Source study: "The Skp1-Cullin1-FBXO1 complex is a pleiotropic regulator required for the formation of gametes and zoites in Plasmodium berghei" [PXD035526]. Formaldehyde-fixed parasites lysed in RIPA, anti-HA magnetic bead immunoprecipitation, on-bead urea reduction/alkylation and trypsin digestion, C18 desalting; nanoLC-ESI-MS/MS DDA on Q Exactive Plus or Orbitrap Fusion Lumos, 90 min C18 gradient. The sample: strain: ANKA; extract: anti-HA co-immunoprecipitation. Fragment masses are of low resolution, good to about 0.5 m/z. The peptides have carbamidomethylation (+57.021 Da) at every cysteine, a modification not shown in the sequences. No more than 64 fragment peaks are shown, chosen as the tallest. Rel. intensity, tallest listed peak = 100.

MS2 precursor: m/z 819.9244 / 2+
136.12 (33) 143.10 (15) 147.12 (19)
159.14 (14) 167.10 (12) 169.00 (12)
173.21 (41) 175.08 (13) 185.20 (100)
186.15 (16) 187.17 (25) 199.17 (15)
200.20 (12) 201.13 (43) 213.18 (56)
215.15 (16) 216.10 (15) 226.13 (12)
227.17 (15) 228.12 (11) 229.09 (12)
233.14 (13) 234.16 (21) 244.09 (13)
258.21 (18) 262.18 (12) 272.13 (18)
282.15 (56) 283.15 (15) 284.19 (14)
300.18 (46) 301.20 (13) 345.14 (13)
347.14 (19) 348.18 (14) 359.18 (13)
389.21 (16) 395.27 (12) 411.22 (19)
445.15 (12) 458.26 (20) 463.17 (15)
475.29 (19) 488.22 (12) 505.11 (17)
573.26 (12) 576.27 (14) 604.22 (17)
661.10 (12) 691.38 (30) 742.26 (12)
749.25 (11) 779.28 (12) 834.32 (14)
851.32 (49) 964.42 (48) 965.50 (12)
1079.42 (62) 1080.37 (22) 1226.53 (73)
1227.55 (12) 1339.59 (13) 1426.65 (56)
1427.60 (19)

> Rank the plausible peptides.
{"IVSLFDLCSEQLSK": 0.99}

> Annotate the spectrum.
{"147.12": "y(1)", "234.16": "y(2)", "347.14": "y(3)", "475.29": "y(4)", "604.22": "y(5)", "691.38": "y(6)", "851.32": "y(7)", "964.42": "y(8)", "1079.42": "y(9)", "1226.53": "y(10)", "1339.59": "y(11)", "1426.65": "y(12)", "213.18": "b(2)", "300.18": "b(3)", "458.26": "y(4)-NH3", "834.32": "y(7)-NH3", "282.15": "b(3)-H2O", "395.27": "b(4)-H2O", "185.20": "a(2)", "272.13": "a(3)", "965.50": "y(8)+i", "1080.37": "y(9)+i", "1227.55": "y(10)+i", "1427.60": "y(12)+i"}